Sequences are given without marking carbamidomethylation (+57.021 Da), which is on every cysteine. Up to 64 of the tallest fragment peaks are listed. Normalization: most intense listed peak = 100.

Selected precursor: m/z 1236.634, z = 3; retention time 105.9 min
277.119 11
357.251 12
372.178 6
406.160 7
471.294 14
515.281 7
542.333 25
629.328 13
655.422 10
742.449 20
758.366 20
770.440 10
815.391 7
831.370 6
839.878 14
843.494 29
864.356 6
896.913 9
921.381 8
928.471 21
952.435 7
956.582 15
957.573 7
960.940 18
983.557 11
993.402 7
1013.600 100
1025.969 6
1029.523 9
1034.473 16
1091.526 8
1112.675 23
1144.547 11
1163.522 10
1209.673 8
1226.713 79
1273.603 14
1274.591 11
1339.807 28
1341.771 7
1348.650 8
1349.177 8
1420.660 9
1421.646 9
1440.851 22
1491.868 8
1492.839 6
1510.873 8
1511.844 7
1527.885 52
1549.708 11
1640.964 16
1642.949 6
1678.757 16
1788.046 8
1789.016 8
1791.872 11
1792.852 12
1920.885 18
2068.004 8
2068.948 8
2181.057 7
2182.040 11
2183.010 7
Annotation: y3 +LPK at 357.251; y4 +N at 471.294; y5 +A at 542.333; y6 +I at 655.422; y7 +S at 742.449; y8 +T at 843.494; y9 +L at 956.582; y10 +G at 1013.600; y11 +V at 1112.675; y12 +N at 1226.713; y13 +I at 1339.807; y14 +T at 1440.851; y15 +S at 1527.885; y16 +L at 1640.964; y17 +F at 1788.046; b6 at 629.328; b7 +E at 758.366; b8 +G at 815.391; b9 +L at 928.471; b10 +T at 1029.523; b11 +D at 1144.547; b12 +E at 1273.603; b13 +F at 1420.660; b14 +E at 1549.708; b15 +E at 1678.757; b15 2+ at 839.878; b17 +LE at 1920.885; b17 2+ at 960.940; b18 2+ +F at 1034.473; b19 +L at 2181.057; y12-NH3 at 1209.673; y15-NH3 at 1510.873; b15-NH3 2+ at 831.370; b17-NH3 2+ at 952.435; b18-NH3 2+ at 1025.969; internal EF at 277.119; internal EEL at 372.178; internal EFE at 406.160
Possible sequences:
1. SNEGKLEGLTDEFEELEFLSTINVGLTSIANLPK (99%)
Modifications: none
Formula: C164H263N39O58
Theoretical neutral mass: 3706.8829 Da
Intensity explained: 77%
Species: Homo sapiens
Precursor neutral mass: 3706.880 Da
Order taken from the database: S1-L6, L16-E17, L32-K34

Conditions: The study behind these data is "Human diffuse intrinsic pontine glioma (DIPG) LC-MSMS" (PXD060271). The analysed material came from Homo sapiens. The sample was digested using trypsin. The instrument in this experiment was Q Exactive HF; ions were fragmented by HCD.